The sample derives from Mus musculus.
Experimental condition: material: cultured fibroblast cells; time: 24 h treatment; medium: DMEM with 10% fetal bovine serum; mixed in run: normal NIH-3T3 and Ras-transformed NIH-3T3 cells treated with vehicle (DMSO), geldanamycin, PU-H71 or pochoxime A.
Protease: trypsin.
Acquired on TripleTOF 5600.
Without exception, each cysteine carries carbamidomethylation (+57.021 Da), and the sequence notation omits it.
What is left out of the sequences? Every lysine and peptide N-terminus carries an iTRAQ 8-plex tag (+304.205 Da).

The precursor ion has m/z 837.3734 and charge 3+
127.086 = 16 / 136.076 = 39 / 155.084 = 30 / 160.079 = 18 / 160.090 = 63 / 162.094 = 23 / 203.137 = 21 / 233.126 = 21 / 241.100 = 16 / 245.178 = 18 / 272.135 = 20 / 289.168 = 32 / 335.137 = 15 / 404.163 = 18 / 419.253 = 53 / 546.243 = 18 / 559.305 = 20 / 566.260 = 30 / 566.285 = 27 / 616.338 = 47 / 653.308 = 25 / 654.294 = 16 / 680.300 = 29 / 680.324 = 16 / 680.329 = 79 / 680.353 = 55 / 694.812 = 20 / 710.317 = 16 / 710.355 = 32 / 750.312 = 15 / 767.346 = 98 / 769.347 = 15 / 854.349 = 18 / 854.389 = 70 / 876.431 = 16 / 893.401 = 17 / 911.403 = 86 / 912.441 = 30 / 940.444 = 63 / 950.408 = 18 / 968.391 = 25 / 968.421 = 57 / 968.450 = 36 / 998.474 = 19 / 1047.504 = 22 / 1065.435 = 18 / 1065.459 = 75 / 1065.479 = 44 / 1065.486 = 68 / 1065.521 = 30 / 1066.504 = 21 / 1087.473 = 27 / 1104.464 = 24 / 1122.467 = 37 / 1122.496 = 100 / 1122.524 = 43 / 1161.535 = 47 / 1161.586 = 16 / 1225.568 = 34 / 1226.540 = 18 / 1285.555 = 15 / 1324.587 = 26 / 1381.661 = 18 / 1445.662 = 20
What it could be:
* NM[+15.9949]GGPYGGGNYGPGGSGGSGGYGGR (99%)
Mods: oxidation on M2
Molecular formula: C97[13C]7H152N33[15N]O37S
Monoisotopic mass: 2509.0984 Da
Precursor mass error: +0.0 ppm
Share of listed intensity explained: 50%
Cleavages seen: 14 of 24
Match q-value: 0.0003
Protein's organism: Mus musculus
Observed mass: 2509.098 Da
Order taken from the database: P5-Y6, G7-N10, G20-R25
Labelled peaks: 566.26 -> y6; 653.31 -> y7; 710.32 -> y8; 767.35 -> y9; 854.39 -> y10; 911.40 -> y11; 968.42 -> y12; 1065.48 -> y13; 1122.50 -> y14; 1285.56 -> y15; 419.25 -> b1; 566.29 -> b2; 680.33 -> b4; 940.44 -> b6; 1225.57 -> b10; 1445.66 -> b12; 272.14 -> y3-NH3; 750.31 -> y9-NH3; 893.40 -> y11-H2O; 950.41 -> y12-H2O; 1104.46 -> y14-H2O; 616.34 -> b4-CH4SO; 127.09 -> int GP-CO; 155.08 -> int GP; 335.14 -> int GNY; 136.08 -> imm Y